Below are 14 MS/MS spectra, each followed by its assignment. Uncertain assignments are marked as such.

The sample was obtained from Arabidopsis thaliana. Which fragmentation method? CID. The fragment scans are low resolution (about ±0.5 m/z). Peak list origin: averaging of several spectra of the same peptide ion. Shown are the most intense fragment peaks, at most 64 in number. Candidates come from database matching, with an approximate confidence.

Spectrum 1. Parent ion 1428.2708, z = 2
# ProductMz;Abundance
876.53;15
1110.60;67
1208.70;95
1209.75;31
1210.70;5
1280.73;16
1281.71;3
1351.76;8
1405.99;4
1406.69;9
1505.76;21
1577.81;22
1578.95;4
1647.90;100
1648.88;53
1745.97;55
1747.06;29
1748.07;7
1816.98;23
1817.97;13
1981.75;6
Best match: [+304.2054]-EEEAIYAPAQVAAPAALVADAPLTAV, 0.90
Calculated mass: 2854.5271 Da | Intensity explained: 92% | Bond coverage: 8 of 25 | Protein match: Small ribosomal subunit protein uS3y (RPS3B, Q9M339) | Position in protein: 215-240 | Taxon: Arabidopsis thaliana | Order not fixed by the main ion series: E1-I5, P14-V26
Peak labels: 1647.90 b13 | 1208.70 y13 | 1110.60 b7 | 1745.97 y19 | 1648.88 y18 | 1209.75 y13 iso1 | 1747.06 y19 iso1 | 1816.98 y20 | 1577.81 y17 | 1505.76 b11 | 876.53 b5 | 1817.97 y20 iso1 | 1406.69 b10 | 1578.95 y17 iso1

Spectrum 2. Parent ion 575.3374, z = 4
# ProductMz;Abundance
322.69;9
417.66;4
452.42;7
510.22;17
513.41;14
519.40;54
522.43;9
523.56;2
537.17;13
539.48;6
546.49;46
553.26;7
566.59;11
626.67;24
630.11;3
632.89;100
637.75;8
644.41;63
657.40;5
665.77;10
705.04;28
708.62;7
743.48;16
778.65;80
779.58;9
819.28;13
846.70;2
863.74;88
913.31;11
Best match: [+304.2054]-VLDK[+304.2054]EGTGFVAVADLR, 0.90
Calculated mass: 2297.3205 Da | Intensity explained: 47% | Bond coverage: 6 of 15 | Order not fixed by the main ion series: V1-E5, G6-G8, A13-R16
Peak labels: 863.74 b11(2+) | 778.65 b9(2+) | 644.41 y6 | 705.04 b8(2+) | 743.48 y7 | 819.28 b10-H2O(2+) | 913.31 b12(2+) | 322.69 y6(2+) | 553.26 y11(2+)

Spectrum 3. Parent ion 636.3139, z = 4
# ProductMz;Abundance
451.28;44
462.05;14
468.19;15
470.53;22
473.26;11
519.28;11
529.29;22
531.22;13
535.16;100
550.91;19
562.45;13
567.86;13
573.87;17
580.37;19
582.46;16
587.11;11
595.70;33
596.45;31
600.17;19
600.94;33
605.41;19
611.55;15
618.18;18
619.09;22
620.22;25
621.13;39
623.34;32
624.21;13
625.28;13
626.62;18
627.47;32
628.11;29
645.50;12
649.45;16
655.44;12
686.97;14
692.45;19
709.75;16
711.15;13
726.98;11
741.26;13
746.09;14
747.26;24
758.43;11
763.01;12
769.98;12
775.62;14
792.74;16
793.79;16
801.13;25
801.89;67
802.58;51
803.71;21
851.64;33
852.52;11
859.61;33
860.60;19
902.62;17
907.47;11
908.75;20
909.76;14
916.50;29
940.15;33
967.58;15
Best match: [+304.2054]-YNENDPSEVEAAMEAHK[+304.2054], 0.99
Calculated mass: 2541.2267 Da | Intensity explained: 27% | Bond coverage: 8 of 16 | Order not fixed by the main ion series: P6-E8, E10-H16
Peak labels: 535.16 y12(3+) | 801.89 y12(2+) | 451.28 y1 | 859.61 y13(2+) | 595.70 y8(2+) | 627.47 b8(2+) | 916.50 y14(2+) | 582.46 b2 | 468.19 b1 | 645.50 y9(2+)

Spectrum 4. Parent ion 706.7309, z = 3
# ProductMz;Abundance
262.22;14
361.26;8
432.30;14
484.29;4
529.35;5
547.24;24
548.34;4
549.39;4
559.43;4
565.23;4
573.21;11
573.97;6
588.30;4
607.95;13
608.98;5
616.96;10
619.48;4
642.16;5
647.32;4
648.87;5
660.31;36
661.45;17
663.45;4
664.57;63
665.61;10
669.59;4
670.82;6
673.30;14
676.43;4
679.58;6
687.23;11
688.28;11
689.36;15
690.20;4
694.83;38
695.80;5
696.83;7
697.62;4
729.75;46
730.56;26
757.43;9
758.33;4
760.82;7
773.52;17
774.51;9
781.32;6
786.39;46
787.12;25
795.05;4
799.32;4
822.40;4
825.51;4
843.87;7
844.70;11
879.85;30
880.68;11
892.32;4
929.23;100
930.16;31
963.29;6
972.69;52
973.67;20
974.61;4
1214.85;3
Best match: [+304.2054]-AAPLMEEVSLLIDAVSR, 0.90
Calculated mass: 2117.1709 Da | Intensity explained: 59% | Bond coverage: 9 of 16 | Protein match: Probable transmembrane GTPase FZO-like, chloroplastic (FZL, Q1KPV0) | Position in protein: 329-345 | Taxon: Arabidopsis thaliana | Order not fixed by the main ion series: A1-V8
Peak labels: 929.23 b15(2+) | 664.57 b10-H2O(2+) | 972.69 b16(2+) | 729.75 b11(2+) | 786.39 b12(2+) | 660.31 y6 | 879.85 b14(2+) | 547.24 y5 | 773.52 y7 | 661.45 y6 iso1 | 262.22 y2 | 432.30 y4 | 673.30 b10(2+) | 607.95 b9-H2O(2+) | 573.21 b8(2+) | 616.96 b9(2+) | 774.51 y7 iso1 | 361.26 y3 | 529.35 y5-H2O | 548.34 y5 iso1

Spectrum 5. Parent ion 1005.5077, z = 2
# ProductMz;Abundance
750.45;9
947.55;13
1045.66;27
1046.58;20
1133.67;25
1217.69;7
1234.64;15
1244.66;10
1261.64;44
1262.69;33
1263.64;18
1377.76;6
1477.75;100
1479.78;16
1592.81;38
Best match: [+304.2054]-LN[+0.9840]TDESPATPGQYGVR, 0.90
Calculated mass: 2009.0009 Da | Intensity explained: 82% | Bond coverage: 5 of 15 | Protein match: Thioredoxin M1, chloroplastic (At1g03680, O48737) | Position in protein: 130-145 | Taxon: Arabidopsis thaliana | Order not fixed by the main ion series: T3-D4, E5-A8, P10-R16
Peak labels: 1477.75 y14 | 1261.64 y12 | 1592.81 y15 | 1262.69 y12 iso1 | 1045.66 y10 or b7-NH3 | 1133.67 b8 | 1234.64 b9 | 947.55 b6-H2O | 1244.66 y12-NH3 | 1217.69 b9-NH3

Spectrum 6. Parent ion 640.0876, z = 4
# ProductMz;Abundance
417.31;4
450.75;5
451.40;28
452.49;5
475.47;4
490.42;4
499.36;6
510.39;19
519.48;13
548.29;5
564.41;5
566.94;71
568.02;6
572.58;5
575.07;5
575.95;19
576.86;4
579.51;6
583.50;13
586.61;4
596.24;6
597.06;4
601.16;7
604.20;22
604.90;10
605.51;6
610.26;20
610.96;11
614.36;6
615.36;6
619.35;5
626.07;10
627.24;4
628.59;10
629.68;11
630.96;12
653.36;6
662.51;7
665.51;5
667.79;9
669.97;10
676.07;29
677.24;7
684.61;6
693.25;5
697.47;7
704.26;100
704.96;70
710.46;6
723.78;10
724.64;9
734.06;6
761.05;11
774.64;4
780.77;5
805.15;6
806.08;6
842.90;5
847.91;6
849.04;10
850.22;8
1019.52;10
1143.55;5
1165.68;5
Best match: [+304.2054]-MSDLAQSLGMPPGLSEGMK[+304.2054], 0.90
Calculated mass: 2556.3211 Da | Intensity explained: 35% | Bond coverage: 5 of 18 | Protein match: Nucleoid-associated protein At2g24020, chloroplastic (STIC2, O82230) | Position in protein: 164-182 | Taxon: Arabidopsis thaliana | Order not fixed by the main ion series: M1-S7, P11-M18
Peak labels: 704.26 y11(2+) | 676.07 y10(2+) | 451.40 y1 | 604.20 b9(2+) | 610.26 y9(2+) or a3 | 575.95 b8(2+) | 519.48 b7(2+) | 761.05 y12(2+) | 669.97 b10(2+) | 1019.52 b7-H2O | 452.49 y1 iso1

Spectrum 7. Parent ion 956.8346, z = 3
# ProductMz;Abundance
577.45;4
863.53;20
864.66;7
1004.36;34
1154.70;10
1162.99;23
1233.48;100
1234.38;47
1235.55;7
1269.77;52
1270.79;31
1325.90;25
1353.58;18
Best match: [+304.2054]-VETEVIPVSPEDVPNREEQLER, 0.60; or other, 0.40
Peak labels: 1233.48 y21(2+) | 1269.77 y10 | 1004.36 y17(2+) | 1270.79 y10 iso1 | 1162.99 b18(2+)

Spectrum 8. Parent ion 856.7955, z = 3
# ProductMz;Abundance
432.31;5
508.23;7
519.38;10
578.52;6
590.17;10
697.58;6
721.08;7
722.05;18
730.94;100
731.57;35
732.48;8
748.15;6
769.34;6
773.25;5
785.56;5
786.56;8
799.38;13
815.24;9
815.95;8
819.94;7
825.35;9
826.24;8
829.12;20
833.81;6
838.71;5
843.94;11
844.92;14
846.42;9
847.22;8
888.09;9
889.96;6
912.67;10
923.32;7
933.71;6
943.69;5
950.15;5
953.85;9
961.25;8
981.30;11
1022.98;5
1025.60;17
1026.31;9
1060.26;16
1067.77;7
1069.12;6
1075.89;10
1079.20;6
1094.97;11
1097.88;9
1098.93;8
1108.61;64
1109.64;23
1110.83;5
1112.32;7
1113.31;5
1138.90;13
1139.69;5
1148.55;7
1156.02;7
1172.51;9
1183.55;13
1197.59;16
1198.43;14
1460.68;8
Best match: [+304.2054]-IMLYSPVPM[+15.9949]SPLESLASSAVR, 0.90
Calculated mass: 2567.3646 Da | Intensity explained: 51% | Bond coverage: 10 of 20 | Order not fixed by the main ion series: M2-L3, Y4-S5, P6-V7, P8-E13, S18-V20
Peak labels: 730.94 y14(2+) | 1108.61 b7 | 1109.64 b7 iso1 | 829.12 y16(2+) | 722.05 y14-H2O(2+) | 1025.60 b16(2+) | 1060.26 b17-H2O(2+) | 1197.59 b20(2+) | 981.30 b15-H2O(2+) | 519.38 y5 | 1075.89 y20(2+) | 912.67 b5 | 590.17 y6 | 825.35 b4 or b12(2+) | 953.85 y18(2+) | 1460.68 y14 | 819.94 y16-H2O(2+) | 889.96 b13(2+) | 1069.12 b17(2+) | 933.71 b14(2+) | 432.31 y4

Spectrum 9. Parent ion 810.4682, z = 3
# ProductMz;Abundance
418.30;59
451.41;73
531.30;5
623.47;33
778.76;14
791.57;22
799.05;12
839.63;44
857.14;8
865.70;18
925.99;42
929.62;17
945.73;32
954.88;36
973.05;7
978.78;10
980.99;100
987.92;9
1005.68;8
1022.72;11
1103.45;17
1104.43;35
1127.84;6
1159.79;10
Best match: [+304.2054]-LPYLSSGGPGFALLETAK[+304.2054], 0.90
Calculated mass: 2428.3827 Da | Intensity explained: 71% | Bond coverage: 9 of 17 | Order not fixed by the main ion series: P2-L4, S5-G7, G8-A12
Peak labels: 980.99 b17-H2O(2+) | 451.41 y1 | 418.30 b1 | 839.63 b14(2+) | 954.88 b16(2+) | 623.47 y3 | 945.73 b16-H2O(2+) | 791.57 b4 | 865.70 y5 | 1022.72 b7 | 978.78 y6 | 1005.68 b7-NH3

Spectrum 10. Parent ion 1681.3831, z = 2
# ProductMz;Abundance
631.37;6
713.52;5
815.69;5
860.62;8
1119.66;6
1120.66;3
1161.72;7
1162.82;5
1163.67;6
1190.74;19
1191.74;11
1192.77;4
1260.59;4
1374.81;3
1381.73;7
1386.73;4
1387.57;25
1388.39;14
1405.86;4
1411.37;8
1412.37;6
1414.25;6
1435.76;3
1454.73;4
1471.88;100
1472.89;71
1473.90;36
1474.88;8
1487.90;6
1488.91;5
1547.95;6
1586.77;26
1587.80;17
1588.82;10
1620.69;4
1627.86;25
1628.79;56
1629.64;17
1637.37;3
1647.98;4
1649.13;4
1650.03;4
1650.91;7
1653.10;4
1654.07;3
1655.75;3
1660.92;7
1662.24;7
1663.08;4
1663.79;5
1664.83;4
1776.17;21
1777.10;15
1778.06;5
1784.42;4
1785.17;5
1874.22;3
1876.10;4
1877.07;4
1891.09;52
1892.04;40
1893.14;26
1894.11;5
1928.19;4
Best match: [+304.2054]-QVVSLC[+57.0215]QAPFLLDDPNVGMIFPADAIAR, 0.90
Calculated mass: 3360.7517 Da | Intensity explained: 53% | Bond coverage: 12 of 27 | Protein match: Glutamate--glyoxylate aminotransferase 2 (GGAT2, Q9S7E9) | Position in protein: 61-88 | Taxon: Arabidopsis thaliana | Order not fixed by the main ion series: Q1-V3, S4-Q7, P9-F10, N16-V17, G18-I20, P22-R28
Peak labels: 1471.88 y14 | 1472.89 y14 iso1 | 1891.09 b14 | 1892.04 b14 iso1 | 1586.77 y15 | 1776.17 b13 | 1190.74 b8 | 1587.80 y15 iso1 | 1777.10 b13 iso1 | 1191.74 b8 iso1 | 860.62 y8 | 1660.92 b12 | 1161.72 y11 | 1119.66 b7 | 631.37 b3 | 1547.95 b11 | 713.52 y7 | 1928.19 y18 | 1374.81 y13 | 1120.66 b7 iso1

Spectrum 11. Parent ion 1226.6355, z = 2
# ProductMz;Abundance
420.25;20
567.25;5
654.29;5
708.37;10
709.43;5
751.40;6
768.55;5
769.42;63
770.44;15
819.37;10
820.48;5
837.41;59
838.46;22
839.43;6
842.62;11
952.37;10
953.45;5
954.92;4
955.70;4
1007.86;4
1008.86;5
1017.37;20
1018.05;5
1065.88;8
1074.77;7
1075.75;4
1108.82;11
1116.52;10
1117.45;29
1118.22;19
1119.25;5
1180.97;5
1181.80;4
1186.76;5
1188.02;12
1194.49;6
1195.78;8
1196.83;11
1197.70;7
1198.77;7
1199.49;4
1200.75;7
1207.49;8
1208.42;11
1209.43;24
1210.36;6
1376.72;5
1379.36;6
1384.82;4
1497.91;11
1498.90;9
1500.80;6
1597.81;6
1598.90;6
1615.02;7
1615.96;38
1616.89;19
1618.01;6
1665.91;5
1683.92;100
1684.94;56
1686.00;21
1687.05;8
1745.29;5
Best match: [+304.2054]-DFSDGELK[+304.2054]DELFC[+57.0215]IR, 0.99
Calculated mass: 2451.2565 Da | Intensity explained: 62% | Bond coverage: 9 of 14 | Order not fixed by the main ion series: G5-E6, L11-R15
Peak labels: 1683.92 y11 | 769.42 b4 | 837.41 y6 | 1684.94 y11 iso1 | 1615.96 b9 | 838.46 y6 iso1 | 420.25 b1 | 1017.37 y14(2+) | 1616.89 b9 iso1 | 770.44 b4 iso1 | 1497.91 y9 | 842.62 y11(2+) | 952.37 y7 | 708.37 y5 | 819.37 y6-H2O | 1498.90 y9 iso1 | 1597.81 b9-H2O | 1500.80 b8 | 751.40 b4-H2O | 567.25 b2 | 953.45 y7 iso1 | 654.29 b3 | 709.43 y5 iso1 | 1665.91 y11-H2O | 1384.82 y8

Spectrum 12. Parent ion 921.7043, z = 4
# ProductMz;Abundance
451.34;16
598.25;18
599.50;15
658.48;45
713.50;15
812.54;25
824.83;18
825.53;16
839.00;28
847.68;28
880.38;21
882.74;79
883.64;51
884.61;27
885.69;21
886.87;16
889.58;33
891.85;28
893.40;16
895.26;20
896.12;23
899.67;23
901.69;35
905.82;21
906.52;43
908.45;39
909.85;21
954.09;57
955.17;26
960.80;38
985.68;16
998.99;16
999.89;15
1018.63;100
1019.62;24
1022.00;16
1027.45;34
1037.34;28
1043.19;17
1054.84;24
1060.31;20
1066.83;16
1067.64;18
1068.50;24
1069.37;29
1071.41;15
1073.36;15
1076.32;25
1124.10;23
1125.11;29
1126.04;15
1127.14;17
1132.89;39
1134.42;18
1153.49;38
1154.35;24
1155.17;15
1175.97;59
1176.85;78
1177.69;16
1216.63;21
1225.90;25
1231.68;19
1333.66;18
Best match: [+304.2054]-GFGFVTM[+15.9949]SSVSEVEAAAQQFN[+0.9840]GYELDGRPLR, 0.80; or other, 0.20
Peak labels: 1018.63 y18(2+) | 882.74 y15(2+) | 1175.97 y21(2+) or y10 | 954.09 y17(2+) | 1132.89 y20(2+) | 960.80 b16(2+) | 847.68 y14(2+) | 1225.90 y22(2+) | 812.54 b5 | 1068.50 y19(2+) | 1216.63 b9-H2O or y22-H2O(2+) | 1060.31 b18(2+) | 1333.66 b10 | 598.25 y5 | 713.50 y6 or b4

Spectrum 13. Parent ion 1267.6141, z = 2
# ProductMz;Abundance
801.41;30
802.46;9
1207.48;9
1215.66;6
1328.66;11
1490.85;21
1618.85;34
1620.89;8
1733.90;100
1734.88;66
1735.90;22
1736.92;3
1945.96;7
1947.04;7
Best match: [+304.2054]-AQEEMAHLLYGADPDVVQPM[+15.9949], 0.90
Calculated mass: 2533.2136 Da | Intensity explained: 85% | Bond coverage: 5 of 19 | Protein match: GDSL esterase/lipase ESM1 (ESM1, Q9LJG3) | Position in protein: 332-351 | Taxon: Arabidopsis thaliana | Order not fixed by the main ion series: A1-L9, G11-A12, P14-D15, V16-M20
Peak labels: 1733.90 b13 | 1734.88 b13 iso1 | 1618.85 b12 | 801.41 y7 | 1490.85 b10 | 802.46 y7 iso1 | 1207.48 y11 | 1947.04 b15 iso1 | 1945.96 b15

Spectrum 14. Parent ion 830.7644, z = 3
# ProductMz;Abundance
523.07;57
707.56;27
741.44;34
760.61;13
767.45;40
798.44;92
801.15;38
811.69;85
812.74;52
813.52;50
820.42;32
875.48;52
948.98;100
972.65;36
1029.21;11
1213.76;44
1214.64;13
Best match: [+304.2054]-VLNEVLLQNMYAGFAGSM[+15.9949]GR, 0.90
Calculated mass: 2489.2714 Da | Intensity explained: 61% | Bond coverage: 7 of 19 | Protein match: Lectin-like protein At3g16530 (At3g16530, Q9LK72) | Position in protein: 238-257 | Taxon: Arabidopsis thaliana | Order not fixed by the main ion series: V1-E4, V5-L6, L7-Q8, N9-Y11, A15-R20
Peak labels: 948.98 b14(2+) | 798.44 y8 | 811.69 b11(2+) | 875.48 b13(2+) | 1213.76 b8 | 972.65 b6 | 741.44 y7 | 760.61 b4 | 1214.64 b8 iso1